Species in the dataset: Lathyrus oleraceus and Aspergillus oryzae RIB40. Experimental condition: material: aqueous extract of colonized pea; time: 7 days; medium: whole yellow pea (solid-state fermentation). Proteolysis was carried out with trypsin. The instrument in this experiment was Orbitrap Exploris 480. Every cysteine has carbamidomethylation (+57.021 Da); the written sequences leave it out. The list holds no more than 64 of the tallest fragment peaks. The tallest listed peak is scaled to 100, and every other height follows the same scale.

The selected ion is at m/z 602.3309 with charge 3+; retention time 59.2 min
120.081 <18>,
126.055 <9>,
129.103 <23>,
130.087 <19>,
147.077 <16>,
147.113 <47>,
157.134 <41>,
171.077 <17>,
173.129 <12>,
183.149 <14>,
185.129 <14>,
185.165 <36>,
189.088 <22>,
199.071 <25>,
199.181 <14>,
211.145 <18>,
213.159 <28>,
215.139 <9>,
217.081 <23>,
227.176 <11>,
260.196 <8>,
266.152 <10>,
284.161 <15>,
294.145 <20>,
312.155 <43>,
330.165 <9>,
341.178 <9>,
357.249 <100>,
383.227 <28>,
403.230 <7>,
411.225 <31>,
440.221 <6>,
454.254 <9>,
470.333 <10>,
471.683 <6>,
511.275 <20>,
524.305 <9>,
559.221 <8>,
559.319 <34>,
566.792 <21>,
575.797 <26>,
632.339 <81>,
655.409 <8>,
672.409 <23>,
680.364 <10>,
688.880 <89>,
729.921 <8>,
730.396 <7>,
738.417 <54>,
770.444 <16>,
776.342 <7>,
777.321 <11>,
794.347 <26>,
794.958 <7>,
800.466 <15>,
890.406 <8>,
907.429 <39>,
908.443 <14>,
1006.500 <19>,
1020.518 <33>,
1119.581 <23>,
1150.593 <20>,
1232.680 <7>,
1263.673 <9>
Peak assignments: 147.113: y1; 260.196: y2; 357.249: y3; 470.333: y4; 770.444: y7; 454.254: y8 2+; 511.275: y9 2+; 1263.673: y11; 632.339: y11 2+; 688.880: y12 2+; 738.417: y13 2+; 794.958: y14 2+; 559.319: y15 3+; 217.081: b2; 330.165: b3; 655.409: b6; 1150.593: b10; 575.797: b10 2+; 129.103: y1-H2O; 130.087: y1-NH3; 680.364: y12-NH3 2+; 199.071: b2-H2O; 312.155: b3-H2O; 411.225: b4-H2O; 524.305: b5-H2O; 566.792: b10-H2O 2+; 189.088: a2; 157.134: int(AL-CO); 183.149: int(LP-CO); 185.129: int(AL); 185.165: int(IV-CO); 199.181: int(LL-CO); 211.145: int(LP); 213.159: int(IV); 227.176: int(LL)
Possible sequences: {"ESIVLLENHDNALPLK": 0.99}
Modifications: none
Calculated monoisotopic mass: 1803.9731 Da
Precursor error: -1.2 ppm
Matched intensity: 69%
Bonds covered: 14 of 15
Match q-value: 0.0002
Neutral mass: 1803.971 Da
Stretches of unproven order: N11-A12